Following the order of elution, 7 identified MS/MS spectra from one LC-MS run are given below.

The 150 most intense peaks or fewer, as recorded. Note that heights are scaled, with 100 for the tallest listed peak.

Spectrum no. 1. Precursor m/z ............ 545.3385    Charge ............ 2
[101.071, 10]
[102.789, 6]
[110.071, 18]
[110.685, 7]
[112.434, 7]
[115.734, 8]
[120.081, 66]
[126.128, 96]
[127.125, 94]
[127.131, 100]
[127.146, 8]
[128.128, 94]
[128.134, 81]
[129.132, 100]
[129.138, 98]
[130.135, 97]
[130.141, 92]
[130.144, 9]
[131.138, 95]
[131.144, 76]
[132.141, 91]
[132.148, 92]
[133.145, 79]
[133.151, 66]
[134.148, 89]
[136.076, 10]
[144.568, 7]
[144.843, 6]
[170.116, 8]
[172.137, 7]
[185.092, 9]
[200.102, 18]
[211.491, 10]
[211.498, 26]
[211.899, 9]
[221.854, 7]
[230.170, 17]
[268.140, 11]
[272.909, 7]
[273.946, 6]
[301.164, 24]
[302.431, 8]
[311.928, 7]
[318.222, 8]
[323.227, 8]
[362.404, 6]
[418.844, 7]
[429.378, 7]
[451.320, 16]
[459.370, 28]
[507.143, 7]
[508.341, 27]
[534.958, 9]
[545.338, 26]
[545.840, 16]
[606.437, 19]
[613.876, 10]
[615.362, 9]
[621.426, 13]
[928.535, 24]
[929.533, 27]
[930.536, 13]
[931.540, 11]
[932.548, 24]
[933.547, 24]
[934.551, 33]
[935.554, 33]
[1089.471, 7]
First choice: [Acetyl]-AAQRLGK[TMTpro] (confidence 0.90)
Modifications: acetylation on the N-terminus and a TMTpro tag on K7
Formula: C41[13C]7H85N13[15N]2O13
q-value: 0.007
Peaks accounted for:
127.131  reporter
129.132  reporter
129.138  reporter
130.135  reporter
126.128  reporter
131.138  reporter
127.125  reporter
128.128  reporter
130.141  reporter
132.148  reporter
132.141  reporter
134.148  reporter
128.134  reporter
133.145  reporter
131.144  reporter
133.151  reporter
508.341  y2
545.338  p 2+
545.840  p 2+ isotope
451.320  y1
621.426  y3
101.071  imm Q
130.144  reporter
185.092  b2

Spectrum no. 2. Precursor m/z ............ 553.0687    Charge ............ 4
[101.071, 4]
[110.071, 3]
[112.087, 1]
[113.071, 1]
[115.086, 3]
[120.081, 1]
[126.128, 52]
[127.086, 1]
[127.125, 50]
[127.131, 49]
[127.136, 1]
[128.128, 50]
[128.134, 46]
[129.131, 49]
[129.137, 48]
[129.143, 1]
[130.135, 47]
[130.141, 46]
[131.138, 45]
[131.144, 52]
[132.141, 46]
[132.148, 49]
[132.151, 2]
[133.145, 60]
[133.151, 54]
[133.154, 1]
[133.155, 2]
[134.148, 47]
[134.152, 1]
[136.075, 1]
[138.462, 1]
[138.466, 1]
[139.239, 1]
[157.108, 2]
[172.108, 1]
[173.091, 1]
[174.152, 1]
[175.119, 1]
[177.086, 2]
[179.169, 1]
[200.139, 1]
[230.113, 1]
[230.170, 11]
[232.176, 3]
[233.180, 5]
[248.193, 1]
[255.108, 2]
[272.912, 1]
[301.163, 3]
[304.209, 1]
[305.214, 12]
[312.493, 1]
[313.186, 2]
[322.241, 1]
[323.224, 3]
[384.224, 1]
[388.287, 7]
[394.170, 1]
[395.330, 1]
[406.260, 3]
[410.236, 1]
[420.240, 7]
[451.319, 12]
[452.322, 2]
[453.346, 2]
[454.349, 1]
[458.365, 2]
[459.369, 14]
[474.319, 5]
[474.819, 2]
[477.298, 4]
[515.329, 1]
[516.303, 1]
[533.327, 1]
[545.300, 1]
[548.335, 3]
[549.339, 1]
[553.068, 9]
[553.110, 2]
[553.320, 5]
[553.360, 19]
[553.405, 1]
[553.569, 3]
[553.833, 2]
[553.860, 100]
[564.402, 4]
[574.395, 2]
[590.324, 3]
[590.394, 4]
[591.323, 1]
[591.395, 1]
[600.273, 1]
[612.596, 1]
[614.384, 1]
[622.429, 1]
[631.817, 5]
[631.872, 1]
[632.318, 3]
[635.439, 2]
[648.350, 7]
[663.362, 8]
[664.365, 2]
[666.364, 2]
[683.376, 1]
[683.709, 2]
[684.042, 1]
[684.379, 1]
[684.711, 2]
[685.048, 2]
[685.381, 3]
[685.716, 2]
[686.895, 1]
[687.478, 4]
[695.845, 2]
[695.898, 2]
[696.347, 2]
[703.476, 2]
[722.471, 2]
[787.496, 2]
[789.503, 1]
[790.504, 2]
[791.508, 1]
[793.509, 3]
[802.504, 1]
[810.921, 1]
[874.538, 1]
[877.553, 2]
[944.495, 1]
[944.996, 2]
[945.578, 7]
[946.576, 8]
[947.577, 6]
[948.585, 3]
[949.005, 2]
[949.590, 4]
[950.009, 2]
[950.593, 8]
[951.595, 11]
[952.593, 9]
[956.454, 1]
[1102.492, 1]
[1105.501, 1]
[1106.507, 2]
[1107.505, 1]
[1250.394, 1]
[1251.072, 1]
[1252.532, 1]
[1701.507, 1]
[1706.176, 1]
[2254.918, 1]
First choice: [TMTpro]-TAADRQAEDQVLRK[TMTpro] (confidence 0.99)
Modifications: a TMTpro tag on the N-terminus and a TMTpro tag on K14
Formula: C81[13C]14H163N25[15N]4O30
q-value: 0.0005
Peaks accounted for:
133.145  reporter
133.151  reporter
131.144  reporter
126.128  reporter
127.125  reporter
128.128  reporter
127.131  reporter
132.148  reporter
129.131  reporter
129.137  reporter
130.135  reporter
134.148  reporter
128.134  reporter
130.141  reporter
132.141  reporter
131.138  reporter
305.214  cleaved tag
451.319  y1
553.068  p 4+
663.362  b4
631.817  b9 2+
474.319  y5 2+
553.320  p 4+ isotope
477.298  b2
590.394  y2-NH3
101.071  imm Q
632.318  b9 2+ isotope
406.260  b1
553.569  p 4+ 2nd isotope
548.335  b3
695.845  b10 2+
703.476  y3-NH3
474.819  y5 2+ isotope
664.365  b4 isotope
695.898  y9 2+
132.151  reporter
133.155  reporter
452.322  y1 isotope
696.347  b10 2+ isotope
112.087  imm R-NH3
631.872  y8 2+
686.895  y9-H2O 2+
134.152  reporter
549.339  b3 isotope
129.143  reporter
591.395  y2-NH3 isotope
133.154  reporter
127.136  reporter
304.209  y2 2+
410.236  b5 2+
516.303  y10 3+

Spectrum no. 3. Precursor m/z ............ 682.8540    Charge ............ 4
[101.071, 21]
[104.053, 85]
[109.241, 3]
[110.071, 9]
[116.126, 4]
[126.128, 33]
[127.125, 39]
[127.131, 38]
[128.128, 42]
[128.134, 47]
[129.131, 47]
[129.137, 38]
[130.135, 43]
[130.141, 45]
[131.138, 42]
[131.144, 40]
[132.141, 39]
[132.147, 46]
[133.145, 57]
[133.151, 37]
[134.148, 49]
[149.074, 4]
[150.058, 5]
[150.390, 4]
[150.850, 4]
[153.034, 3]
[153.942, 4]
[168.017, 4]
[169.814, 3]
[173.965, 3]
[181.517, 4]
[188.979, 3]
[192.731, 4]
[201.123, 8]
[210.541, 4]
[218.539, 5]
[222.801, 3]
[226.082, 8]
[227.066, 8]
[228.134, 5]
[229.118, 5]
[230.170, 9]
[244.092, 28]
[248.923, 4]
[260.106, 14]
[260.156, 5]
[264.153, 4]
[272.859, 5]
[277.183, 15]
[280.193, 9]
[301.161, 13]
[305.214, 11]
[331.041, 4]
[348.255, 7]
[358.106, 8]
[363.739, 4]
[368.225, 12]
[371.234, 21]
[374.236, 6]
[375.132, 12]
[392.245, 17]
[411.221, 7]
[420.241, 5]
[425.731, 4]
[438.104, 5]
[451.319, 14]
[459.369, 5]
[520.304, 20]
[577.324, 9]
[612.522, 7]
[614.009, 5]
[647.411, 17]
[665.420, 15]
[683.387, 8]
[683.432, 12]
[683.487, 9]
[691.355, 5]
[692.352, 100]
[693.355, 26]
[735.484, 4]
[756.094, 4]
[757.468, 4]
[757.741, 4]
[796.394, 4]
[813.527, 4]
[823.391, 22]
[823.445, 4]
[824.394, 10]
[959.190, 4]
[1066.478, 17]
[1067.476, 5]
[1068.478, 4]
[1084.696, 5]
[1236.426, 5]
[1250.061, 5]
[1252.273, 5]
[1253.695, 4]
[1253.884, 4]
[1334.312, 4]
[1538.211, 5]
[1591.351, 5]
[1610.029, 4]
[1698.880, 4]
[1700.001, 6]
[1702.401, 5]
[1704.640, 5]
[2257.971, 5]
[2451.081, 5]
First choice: [TMTpro]-SQGDMQDLNGNNQSVTRQK[TMTpro] (confidence 0.90)
Modifications: a TMTpro tag on the N-terminus and a TMTpro tag on K19
Formula: C98[13C]14H188N32[15N]4O40S
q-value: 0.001
Peaks accounted for:
692.352  b4
104.053  imm M
133.145  reporter
134.148  reporter
129.131  reporter
128.134  reporter
132.147  reporter
130.141  reporter
130.135  reporter
128.128  reporter
131.138  reporter
131.144  reporter
132.141  reporter
127.125  reporter
127.131  reporter
129.137  reporter
133.151  reporter
126.128  reporter
693.355  b4 isotope
823.391  b5
101.071  imm Q
520.304  b2
1066.478  b7
392.245  b1
451.319  y1
375.132  DMQ internal
305.214  cleaved tag
824.394  b5 isotope
577.324  b3
1067.476  b7 isotope
735.484  y3
1068.478  b7 2nd isotope
823.445  y12-NH3 2+

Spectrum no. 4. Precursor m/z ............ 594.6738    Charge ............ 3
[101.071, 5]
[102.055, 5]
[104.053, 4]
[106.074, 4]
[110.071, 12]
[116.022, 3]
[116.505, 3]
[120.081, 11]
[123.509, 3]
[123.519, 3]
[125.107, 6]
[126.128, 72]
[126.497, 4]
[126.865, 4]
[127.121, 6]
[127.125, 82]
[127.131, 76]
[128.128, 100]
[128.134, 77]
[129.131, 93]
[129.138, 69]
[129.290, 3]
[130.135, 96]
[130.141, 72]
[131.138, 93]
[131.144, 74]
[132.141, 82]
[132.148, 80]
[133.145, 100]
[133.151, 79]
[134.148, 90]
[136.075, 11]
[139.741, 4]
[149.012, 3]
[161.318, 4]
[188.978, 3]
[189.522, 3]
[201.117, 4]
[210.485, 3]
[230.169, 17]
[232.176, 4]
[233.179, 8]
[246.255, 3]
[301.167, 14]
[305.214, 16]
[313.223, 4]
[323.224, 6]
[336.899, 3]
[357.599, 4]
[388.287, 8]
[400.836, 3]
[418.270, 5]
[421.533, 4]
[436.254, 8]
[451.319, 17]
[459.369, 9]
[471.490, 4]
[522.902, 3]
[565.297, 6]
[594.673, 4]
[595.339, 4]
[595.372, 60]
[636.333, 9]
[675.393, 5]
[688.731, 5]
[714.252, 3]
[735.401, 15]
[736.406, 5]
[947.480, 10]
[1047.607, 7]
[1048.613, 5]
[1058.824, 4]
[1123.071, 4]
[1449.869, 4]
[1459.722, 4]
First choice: [TMTpro]-MEAVPDVERK[TMTpro] (confidence 0.99)
Modifications: a TMTpro tag on the N-terminus and a TMTpro tag on K10
Formula: C65[13C]14H134N16[15N]4O23S
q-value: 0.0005
Peaks accounted for:
133.145  reporter
128.128  reporter
130.135  reporter
131.138  reporter
129.131  reporter
134.148  reporter
127.125  reporter
132.141  reporter
132.148  reporter
133.151  reporter
128.134  reporter
127.131  reporter
131.144  reporter
130.141  reporter
126.128  reporter
129.138  reporter
451.319  y1
305.214  cleaved tag
735.401  b4
947.480  b6
636.333  b3
436.254  b1
1047.607  y6
127.121  reporter
565.297  b2
102.055  imm E
736.406  b4 isotope
418.270  y4 2+
1048.613  y6 isotope
104.053  imm M
594.673  p 3+

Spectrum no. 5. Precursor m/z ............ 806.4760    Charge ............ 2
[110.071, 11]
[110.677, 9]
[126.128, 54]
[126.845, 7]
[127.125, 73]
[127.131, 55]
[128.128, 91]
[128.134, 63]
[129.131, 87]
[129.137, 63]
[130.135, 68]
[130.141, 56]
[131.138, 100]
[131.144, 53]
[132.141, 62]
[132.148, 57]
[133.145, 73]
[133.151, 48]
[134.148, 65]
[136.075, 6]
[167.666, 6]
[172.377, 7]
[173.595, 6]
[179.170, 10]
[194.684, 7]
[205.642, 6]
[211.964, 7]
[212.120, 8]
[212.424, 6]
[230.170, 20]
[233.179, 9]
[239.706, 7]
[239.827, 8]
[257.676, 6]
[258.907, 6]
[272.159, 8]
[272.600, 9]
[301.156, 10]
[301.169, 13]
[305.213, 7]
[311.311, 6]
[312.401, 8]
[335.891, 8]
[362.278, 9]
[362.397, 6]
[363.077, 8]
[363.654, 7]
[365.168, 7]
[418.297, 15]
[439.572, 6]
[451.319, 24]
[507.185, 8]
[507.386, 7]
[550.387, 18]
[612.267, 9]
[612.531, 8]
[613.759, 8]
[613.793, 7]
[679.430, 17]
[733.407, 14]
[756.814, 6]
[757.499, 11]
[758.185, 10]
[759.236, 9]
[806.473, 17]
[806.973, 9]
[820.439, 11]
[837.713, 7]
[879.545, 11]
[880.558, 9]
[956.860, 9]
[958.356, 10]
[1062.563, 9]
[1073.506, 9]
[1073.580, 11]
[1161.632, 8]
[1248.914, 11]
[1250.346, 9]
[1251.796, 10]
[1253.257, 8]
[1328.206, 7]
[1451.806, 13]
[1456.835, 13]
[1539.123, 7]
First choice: [TMTpro]-LEADSLEVK[TMTpro] (confidence 0.99)
Modifications: a TMTpro tag on the N-terminus and a TMTpro tag on K9
Formula: C59[13C]14H124N12[15N]4O23
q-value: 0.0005
Peaks accounted for:
131.138  reporter
128.128  reporter
129.131  reporter
133.145  reporter
127.125  reporter
130.135  reporter
134.148  reporter
129.137  reporter
128.134  reporter
132.141  reporter
132.148  reporter
130.141  reporter
127.131  reporter
126.128  reporter
131.144  reporter
133.151  reporter
451.319  y1
550.387  y2
806.473  p 2+
679.430  y3
418.297  b1
733.407  b4
879.545  y5
820.439  b5
1062.563  b7
806.973  p 2+ isotope
1161.632  b8
305.213  cleaved tag

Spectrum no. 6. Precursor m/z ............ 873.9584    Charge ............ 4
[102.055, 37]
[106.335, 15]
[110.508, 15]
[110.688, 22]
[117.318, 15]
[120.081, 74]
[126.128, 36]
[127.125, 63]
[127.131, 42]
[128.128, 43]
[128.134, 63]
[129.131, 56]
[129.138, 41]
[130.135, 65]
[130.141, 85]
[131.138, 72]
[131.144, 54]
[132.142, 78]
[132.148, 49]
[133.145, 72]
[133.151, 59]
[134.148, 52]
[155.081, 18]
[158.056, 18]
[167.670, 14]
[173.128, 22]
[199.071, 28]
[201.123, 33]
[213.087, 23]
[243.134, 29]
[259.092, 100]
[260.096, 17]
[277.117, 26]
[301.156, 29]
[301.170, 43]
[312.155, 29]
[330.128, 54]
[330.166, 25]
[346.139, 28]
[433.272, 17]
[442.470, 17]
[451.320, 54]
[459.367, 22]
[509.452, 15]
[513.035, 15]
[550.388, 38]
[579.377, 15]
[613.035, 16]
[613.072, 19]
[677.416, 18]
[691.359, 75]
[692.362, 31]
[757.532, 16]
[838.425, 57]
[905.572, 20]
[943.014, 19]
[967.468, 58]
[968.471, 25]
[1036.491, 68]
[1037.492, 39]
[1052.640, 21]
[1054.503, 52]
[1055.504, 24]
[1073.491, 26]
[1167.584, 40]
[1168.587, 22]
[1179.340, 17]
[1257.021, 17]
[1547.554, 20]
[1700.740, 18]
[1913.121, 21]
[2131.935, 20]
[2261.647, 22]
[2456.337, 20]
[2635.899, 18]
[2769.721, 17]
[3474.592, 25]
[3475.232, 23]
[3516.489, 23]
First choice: [TMTpro]-QEEFESIEEALPDTDVLYMTRIQK[TMTpro] (confidence 0.90)
Modifications: a TMTpro tag on the N-terminus and a TMTpro tag on K24
Formula: C142[13C]14H248N32[15N]4O51S
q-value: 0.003
Peaks accounted for:
130.141  reporter
132.142  reporter
691.359  b3
120.081  imm F
133.145  reporter
131.138  reporter
1036.491  b6-H2O
130.135  reporter
128.134  reporter
127.125  reporter
133.151  reporter
967.468  b5
838.425  b4
129.131  reporter
131.144  reporter
330.128  EEA internal
451.320  y1
134.148  reporter
1054.503  b6
132.148  reporter
128.128  reporter
127.131  reporter
129.138  reporter
1167.584  b7
1037.492  b6-H2O isotope
102.055  imm E
126.128  reporter
692.362  b3 isotope
312.155  ESI-H2O internal
968.471  b5 isotope
330.166  ESI internal
1055.504  b6 isotope
1168.587  b7 isotope
433.272  b1
579.377  y2

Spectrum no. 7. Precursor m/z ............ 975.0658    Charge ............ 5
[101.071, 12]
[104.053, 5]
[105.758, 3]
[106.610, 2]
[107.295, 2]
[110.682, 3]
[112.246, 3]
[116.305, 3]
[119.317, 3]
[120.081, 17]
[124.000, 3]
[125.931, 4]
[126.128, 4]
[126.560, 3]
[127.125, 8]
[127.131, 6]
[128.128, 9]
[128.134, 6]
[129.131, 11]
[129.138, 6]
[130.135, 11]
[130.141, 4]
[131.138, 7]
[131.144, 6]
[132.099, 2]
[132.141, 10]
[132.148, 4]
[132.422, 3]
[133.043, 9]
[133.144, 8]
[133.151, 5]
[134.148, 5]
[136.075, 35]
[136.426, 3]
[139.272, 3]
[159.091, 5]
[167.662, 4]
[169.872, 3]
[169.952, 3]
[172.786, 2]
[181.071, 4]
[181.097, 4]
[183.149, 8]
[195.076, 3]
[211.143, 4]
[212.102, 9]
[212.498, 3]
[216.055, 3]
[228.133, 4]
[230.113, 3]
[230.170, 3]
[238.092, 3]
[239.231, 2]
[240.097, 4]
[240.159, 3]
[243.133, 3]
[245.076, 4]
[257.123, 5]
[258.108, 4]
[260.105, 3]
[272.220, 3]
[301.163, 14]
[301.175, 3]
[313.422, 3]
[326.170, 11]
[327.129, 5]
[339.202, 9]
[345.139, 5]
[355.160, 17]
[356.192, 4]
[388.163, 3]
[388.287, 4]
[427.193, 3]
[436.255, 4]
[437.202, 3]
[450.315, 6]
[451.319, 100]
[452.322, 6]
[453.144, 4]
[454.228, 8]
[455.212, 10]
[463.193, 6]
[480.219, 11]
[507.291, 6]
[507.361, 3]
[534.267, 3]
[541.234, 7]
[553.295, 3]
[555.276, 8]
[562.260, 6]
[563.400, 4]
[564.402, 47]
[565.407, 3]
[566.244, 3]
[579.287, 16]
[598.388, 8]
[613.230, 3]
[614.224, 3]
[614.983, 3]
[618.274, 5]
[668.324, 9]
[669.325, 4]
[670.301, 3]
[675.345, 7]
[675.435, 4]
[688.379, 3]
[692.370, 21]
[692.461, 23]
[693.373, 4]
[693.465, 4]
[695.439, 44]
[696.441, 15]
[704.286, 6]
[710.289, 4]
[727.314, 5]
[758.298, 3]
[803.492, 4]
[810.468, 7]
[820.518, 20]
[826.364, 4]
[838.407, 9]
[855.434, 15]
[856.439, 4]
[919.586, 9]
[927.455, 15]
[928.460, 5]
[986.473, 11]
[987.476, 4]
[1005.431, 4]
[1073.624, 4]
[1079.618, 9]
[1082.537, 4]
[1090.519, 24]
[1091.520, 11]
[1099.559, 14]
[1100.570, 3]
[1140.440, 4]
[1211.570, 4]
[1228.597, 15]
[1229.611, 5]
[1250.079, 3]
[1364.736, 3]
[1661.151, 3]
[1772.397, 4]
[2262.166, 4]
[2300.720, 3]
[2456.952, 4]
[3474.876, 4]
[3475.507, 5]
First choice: [TMTpro]-MAYQEYPNSQNWPEDTNFC[Carbamidomethyl]FQPEQVVDPIQTDPFK[TMTpro] (confidence 0.90)
Modifications: a TMTpro tag on the N-terminus, carbamidomethylation on C19 and a TMTpro tag on K35
Formula: C207[13C]14H318N48[15N]4O68S2
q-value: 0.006
Peaks accounted for:
451.319  y1
695.439  y3
136.075  imm Y
1090.519  b6
120.081  imm F
355.160  QPE internal
927.455  b5
696.441  y3 isotope
101.071  imm Q
130.135  reporter
326.170  DPI internal
129.131  reporter
1091.520  b6 isotope
132.141  reporter
133.043  imm C(cam)
339.202  PIQ internal
128.128  reporter
668.324  PEQVVD internal
454.228  PEQV internal
555.276  PIQTD internal
127.125  reporter
133.144  reporter
598.388  y2
131.138  reporter
541.234  PNSQN internal
810.468  y4
129.138  reporter
507.291  b2
131.144  reporter
128.134  reporter
452.322  y1 isotope
127.131  reporter
704.286  PEDTNF internal
327.129  QTD-H2O internal
345.139  QTD internal
134.148  reporter
727.314  PNSQNW internal
104.053  imm M
133.151  reporter
159.091  imm W
928.460  b5 isotope
132.148  reporter
436.255  b1
126.128  reporter
130.141  reporter
669.325  PEQVVD internal isotope
1364.736  y9
553.295  PEQVV internal
427.193  PNSQ internal

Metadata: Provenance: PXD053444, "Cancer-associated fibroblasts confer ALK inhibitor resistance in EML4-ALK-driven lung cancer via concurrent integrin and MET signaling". In terms of species, the sample is from Homo sapiens. The study asks how cancer-associated fibroblasts make EML4-ALK-driven non-small cell lung cancer cells resistant to ALK kinase inhibitors. Cell-type-specific labelling with amino acid precursors (CTAP) was combined with TMTpro 16-plex expression proteomics to compare cancer cells in monoculture and in coculture with fibroblasts, treated with vehicle (DMSO) or an ALK inhibitor, with 4 replicates each. All runs here are high-pH fractions of one multiplexed pool. Urea lysis, reduction/alkylation, Lys-C digestion, TMTpro 16-plex labelling, pooling, high-pH reversed-phase fractionation into 24 concatenated fractions; nanoLC C18 120-min gradient, Q Exactive HF-X, top-20 DDA. Sample details: run type: fraction series; extract: whole proteome (no phospho-enrichment); tmt channels: vehicle (DMSO) or ALK inhibitor (AL1), monoculture or coculture with fibroblasts, 4 replicates each; fraction: 11. Which fragmentation method? HCD.